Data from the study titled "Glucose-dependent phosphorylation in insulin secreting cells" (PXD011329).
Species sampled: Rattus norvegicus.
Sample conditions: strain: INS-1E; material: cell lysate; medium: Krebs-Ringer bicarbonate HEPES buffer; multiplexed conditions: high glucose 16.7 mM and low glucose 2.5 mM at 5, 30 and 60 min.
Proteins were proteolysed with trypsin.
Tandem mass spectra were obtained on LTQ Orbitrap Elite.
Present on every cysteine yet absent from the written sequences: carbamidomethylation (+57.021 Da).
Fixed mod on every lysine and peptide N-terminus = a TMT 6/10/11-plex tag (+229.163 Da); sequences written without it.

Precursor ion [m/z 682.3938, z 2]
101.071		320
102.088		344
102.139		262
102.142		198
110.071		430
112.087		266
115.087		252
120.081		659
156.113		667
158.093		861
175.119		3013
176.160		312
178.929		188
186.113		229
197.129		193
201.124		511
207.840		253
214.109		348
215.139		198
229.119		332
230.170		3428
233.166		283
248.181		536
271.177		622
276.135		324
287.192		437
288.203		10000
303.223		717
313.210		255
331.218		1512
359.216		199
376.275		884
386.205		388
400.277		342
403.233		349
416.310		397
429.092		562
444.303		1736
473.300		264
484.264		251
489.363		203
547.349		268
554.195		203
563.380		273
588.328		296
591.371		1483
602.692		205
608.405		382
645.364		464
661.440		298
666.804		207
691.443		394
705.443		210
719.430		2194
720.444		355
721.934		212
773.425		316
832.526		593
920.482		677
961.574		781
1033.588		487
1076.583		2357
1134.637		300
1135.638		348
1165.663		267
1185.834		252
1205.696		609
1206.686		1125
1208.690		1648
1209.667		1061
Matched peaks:
101.071,Q immonium
112.087,R-NH3 immonium
120.081,F immonium
158.093,y1-NH3
175.119,y1
201.124,internal-DL-CO
229.119,internal-DL
230.170,tag ion
271.177,y2-NH3
276.135,internal-FQ
288.203,y2
303.223,a1
331.218,b1
386.205,y3-NH3
403.233,y3
416.310,a2
444.303,b2
563.380,a3
591.371,b3
645.364,y5
719.430,b4
773.425,y6
920.482,y7
1076.583,b7
Peptide call: TLFQLEDLR (prob. 0.99)
Chemical formula: C59[13C]4H103N14[15N]O18
Calculated mass: 1362.7710 Da
Mass error: +1.5 ppm
Backbone bonds with an ion: 7 of 8
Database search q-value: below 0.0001
Protein: Unconventional myosin-Ib (Myo1b, Q05096)
Position in protein: 692-700
Neutral mass: 1362.773 Da
Order taken from the database: L5-E6